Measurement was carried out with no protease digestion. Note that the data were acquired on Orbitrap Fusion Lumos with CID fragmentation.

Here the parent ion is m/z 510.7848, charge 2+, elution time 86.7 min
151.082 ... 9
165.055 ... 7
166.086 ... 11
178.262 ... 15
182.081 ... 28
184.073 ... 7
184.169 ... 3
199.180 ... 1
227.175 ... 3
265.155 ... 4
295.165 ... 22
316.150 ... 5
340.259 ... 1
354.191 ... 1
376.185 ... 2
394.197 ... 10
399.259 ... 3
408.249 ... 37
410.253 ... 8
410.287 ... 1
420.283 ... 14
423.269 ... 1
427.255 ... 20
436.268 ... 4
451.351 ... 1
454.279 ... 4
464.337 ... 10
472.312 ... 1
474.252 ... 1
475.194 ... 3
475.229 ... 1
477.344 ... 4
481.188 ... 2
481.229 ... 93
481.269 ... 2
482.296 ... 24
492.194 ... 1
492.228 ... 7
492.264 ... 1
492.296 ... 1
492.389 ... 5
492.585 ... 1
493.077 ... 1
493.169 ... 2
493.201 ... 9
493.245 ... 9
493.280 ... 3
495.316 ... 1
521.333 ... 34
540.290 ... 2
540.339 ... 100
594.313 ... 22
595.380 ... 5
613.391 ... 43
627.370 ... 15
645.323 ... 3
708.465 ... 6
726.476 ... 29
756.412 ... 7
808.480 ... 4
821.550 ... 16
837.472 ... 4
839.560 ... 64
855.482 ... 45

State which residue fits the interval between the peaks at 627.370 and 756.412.
The gap is 129.042, which matches glutamate (E), residue mass 129.043.

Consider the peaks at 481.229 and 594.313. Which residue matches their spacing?
For a gap of 113.084, the match is leucine or isoleucine (L/I), with residue mass 113.084.

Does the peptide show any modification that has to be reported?
No, there is none to report.

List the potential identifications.
AELIISEVF - 0.99

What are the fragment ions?
166.086 (y1) | 199.180 (internal LI-CO) | 227.175 (internal LI) | 265.155 (y2) | 316.150 (internal SEV) | 340.259 (internal LII) | 376.185 (y3-H2O) | 394.197 (y3) | 399.259 (a4) | 427.255 (b4) | 481.229 (y4) | 540.339 (b5) | 594.313 (y5) | 627.370 (b6) | 756.412 (b7) | 837.472 (b8-H2O) | 855.482 (b8)
Probable co-eluting peptide: IVTSVLLLY (2+), giving 182.081 (y1) | 295.165 (y2) | 408.249 (y3) | 521.333 (y4) | 613.391 (b6) | 726.476 (b7) | 808.480 (y7) | 839.560 (b8)